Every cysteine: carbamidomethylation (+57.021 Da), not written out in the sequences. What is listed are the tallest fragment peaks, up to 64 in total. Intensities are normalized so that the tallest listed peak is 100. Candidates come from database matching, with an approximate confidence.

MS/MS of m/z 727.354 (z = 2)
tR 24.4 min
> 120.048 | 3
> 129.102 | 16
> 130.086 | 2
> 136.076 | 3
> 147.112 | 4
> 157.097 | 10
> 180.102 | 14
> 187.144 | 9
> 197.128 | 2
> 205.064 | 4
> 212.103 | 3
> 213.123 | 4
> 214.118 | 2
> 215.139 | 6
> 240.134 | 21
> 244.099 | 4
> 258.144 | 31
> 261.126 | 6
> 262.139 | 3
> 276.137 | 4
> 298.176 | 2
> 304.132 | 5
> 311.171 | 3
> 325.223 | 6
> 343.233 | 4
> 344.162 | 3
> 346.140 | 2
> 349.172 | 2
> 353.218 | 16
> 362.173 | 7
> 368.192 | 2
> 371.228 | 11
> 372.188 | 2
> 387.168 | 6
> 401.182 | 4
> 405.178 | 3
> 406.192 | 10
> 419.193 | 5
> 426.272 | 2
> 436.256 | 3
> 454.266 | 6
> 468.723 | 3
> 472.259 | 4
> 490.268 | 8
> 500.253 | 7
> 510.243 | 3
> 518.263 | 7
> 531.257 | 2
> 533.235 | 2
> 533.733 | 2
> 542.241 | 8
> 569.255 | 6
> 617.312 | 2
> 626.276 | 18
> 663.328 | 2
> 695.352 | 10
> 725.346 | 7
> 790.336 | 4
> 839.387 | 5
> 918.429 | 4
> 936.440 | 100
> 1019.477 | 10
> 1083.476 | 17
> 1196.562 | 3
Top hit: GVTLM[Oxidation]PNVGYGSDK (99%)
PTMs: oxidation on M5; Formula: C62H100N16O22S; Calculated monoisotopic mass: 1452.6919 Da; Backbone bonds with an ion: 12 of 13; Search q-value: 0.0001; Measured neutral mass: 1452.693 Da; Residues the ladder does not order: G1-V2
Fragment ions:
mz,ion
936.440,y9
258.144,b3
240.134,b3-H2O
626.276,y6
1083.476,y10
353.218,b4-H2O
129.102,a2
371.228,b4
157.097,b2
406.192,y4
695.352,prec-CH4SO(2+)
1019.477,y10-CH4SO
187.144,TL-CO internal
542.241,y10(2+)
490.268,a5
725.346,y7
500.253,b5-H2O
518.263,b5
362.173,TLM[Oxidation] internal
454.266,b5-CH4SO
261.126,LM[Oxidation] internal
569.255,y5
215.139,TL internal
839.387,y8
147.112,y1
343.233,a4
918.429,y9-H2O
510.243,y10-CH4SO(2+)
262.139,y2
468.723,y9(2+)
311.171,PNV internal
344.162,TLM[Oxidation]-H2O internal
136.076,imm Y
1196.562,y11
212.103,PN internal
197.128,TL-H2O internal
349.172,y3
531.257,PNVGY internal
533.733,y10-NH3(2+)
533.235,y10-H2O(2+)
368.192,PNVG internal
214.118,NV internal
130.086,y1-NH3

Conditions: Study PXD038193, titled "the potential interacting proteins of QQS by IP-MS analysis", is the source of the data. Taxonomy: Arabidopsis thaliana. Protein cleavage by trypsin. MS instrument: LTQ | fragmentation: HCD.